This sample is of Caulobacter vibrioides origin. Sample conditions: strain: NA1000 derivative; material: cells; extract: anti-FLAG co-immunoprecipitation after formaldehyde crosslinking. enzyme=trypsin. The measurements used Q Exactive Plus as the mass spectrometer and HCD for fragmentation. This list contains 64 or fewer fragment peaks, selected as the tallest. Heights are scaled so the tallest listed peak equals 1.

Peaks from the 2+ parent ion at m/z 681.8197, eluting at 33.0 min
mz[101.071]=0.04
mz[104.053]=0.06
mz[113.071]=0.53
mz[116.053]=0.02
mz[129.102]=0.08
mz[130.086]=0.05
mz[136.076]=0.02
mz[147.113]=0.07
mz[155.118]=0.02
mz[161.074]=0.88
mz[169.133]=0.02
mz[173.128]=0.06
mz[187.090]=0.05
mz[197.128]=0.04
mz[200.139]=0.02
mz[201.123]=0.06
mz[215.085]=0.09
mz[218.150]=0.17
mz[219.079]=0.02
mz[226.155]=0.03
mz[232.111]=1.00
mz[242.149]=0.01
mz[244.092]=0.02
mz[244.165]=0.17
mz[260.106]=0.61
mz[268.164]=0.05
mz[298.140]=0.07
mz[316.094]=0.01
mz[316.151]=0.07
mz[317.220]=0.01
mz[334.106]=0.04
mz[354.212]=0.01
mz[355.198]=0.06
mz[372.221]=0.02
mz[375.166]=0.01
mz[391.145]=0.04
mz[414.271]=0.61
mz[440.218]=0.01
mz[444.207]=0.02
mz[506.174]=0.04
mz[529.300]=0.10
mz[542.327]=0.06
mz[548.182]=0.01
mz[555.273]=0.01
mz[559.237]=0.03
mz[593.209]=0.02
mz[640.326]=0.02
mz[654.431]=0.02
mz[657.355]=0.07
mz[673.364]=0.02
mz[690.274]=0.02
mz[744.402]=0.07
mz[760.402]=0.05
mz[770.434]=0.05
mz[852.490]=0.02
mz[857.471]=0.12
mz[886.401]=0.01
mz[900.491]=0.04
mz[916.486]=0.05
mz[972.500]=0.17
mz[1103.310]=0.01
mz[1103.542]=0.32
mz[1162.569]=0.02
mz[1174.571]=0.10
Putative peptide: [Carbamidomethyl]-MAMDSLQDPVAK
Estimated confidence: uncertain, 55%
Competing matches: M[Carbamidomethyl]AMDSLQDPVAK - outside chance, 30%
Same sequence; the site is what is uncertain.
Observed mass: 1361.625 Da
Fragment ions, taking the likeliest candidate:
mz[101.071]=0.04 "immonium Q"
mz[104.053]=0.06 "immonium M"
mz[113.071]=0.53 "n/a"
mz[116.053]=0.02 "n/a"
mz[129.102]=0.08 "y1-H2O"
mz[130.086]=0.05 "y1-NH3"
mz[136.076]=0.02 "n/a"
mz[147.113]=0.07 "y1"
mz[155.118]=0.02 "n/a"
mz[161.074]=0.88 "a1"
mz[169.133]=0.02 "internal PV-CO"
mz[173.128]=0.06 "n/a"
mz[187.090]=0.05 "n/a"
mz[197.128]=0.04 "internal PV"
mz[200.139]=0.02 "y2-H2O"
mz[201.123]=0.06 "y2-NH3"
mz[215.085]=0.09 "n/a"
mz[218.150]=0.17 "y2"
mz[219.079]=0.02 "n/a"
mz[226.155]=0.03 "n/a"
mz[232.111]=1.00 "a2"
mz[242.149]=0.01 "internal LQ"
mz[244.092]=0.02 "internal QD"
mz[244.165]=0.17 "n/a"
mz[260.106]=0.61 "b2"
mz[268.164]=0.05 "internal PVA"
mz[298.140]=0.07 "internal DSL-H2O"
mz[316.094]=0.01 "internal MDS-H2O"
mz[316.151]=0.07 "internal DSL"
mz[317.220]=0.01 "y3"
mz[334.106]=0.04 "internal MDS"
mz[354.212]=0.01 "n/a"
mz[355.198]=0.06 "n/a"
mz[372.221]=0.02 "n/a"
mz[375.166]=0.01 "n/a"
mz[391.145]=0.04 "b3"
mz[414.271]=0.61 "y4"
mz[440.218]=0.01 "n/a"
mz[444.207]=0.02 "internal DSLQ"
mz[506.174]=0.04 "b4"
mz[529.300]=0.10 "y5"
mz[542.327]=0.06 "n/a"
mz[548.182]=0.01 "n/a"
mz[555.273]=0.01 "n/a"
mz[559.237]=0.03 "n/a"
mz[593.209]=0.02 "b5"
mz[640.326]=0.02 "y6-NH3"
mz[654.431]=0.02 "n/a"
mz[657.355]=0.07 "y6"
mz[673.364]=0.02 "n/a"
mz[690.274]=0.02 "n/a"
mz[744.402]=0.07 "n/a"
mz[760.402]=0.05 "n/a"
mz[770.434]=0.05 "y7"
mz[852.490]=0.02 "n/a"
mz[857.471]=0.12 "y8"
mz[886.401]=0.01 "n/a"
mz[900.491]=0.04 "n/a"
mz[916.486]=0.05 "n/a"
mz[972.500]=0.17 "y9"
mz[1103.310]=0.01 "n/a"
mz[1103.542]=0.32 "y10"
mz[1162.569]=0.02 "n/a"
mz[1174.571]=0.10 "y11"